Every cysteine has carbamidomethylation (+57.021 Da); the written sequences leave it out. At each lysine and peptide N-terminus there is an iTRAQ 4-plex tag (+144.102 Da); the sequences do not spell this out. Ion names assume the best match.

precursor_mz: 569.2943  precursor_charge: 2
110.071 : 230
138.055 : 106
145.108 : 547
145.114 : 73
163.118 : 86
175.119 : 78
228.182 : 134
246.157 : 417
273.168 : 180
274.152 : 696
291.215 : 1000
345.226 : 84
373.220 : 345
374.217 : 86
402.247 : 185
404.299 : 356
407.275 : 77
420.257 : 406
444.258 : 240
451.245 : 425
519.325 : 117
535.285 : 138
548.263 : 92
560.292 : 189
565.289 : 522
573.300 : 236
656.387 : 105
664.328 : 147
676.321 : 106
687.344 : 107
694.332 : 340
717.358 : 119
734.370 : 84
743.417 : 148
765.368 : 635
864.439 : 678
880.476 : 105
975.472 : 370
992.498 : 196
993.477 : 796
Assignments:
| m/z | ion |
|---|---|
| 145.108 | cleaved tag |
| 246.157 | a1 |
| 274.152 | b1 |
| 291.215 | y1 |
| 345.226 | a2 |
| 373.220 | b2 |
| 444.258 | b3 |
| 451.245 | y2 |
| 548.263 | y3-NH3 |
| 560.292 | prec-H2O^2 |
| 565.289 | y3 |
| 573.300 | b4 |
| 676.321 | y4-H2O |
| 687.344 | b5 |
| 694.332 | y4 |
| 765.368 | y5 |
| 864.439 | y6 |
Best match: EVAENCK
Confidence in the match: 0.99
Formula: C41[13C]6H80N12[15N]2O16S | Error: +0.1 ppm | Source protein: Isocitrate dehydrogenase [NAD] subunit alpha, mitochondrial (Idh3a, Q9D6R2) | Position in protein: 217-223

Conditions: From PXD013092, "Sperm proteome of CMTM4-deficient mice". The sample originates from Mus musculus. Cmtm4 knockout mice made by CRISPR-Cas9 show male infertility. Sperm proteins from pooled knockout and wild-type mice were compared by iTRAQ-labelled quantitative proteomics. Conditions of this sample: material: sperm; itraq mix: Cmtm4 knockout and wild type. The protein sample was treated with trypsin for digestion. Instrument used: Q Exactive.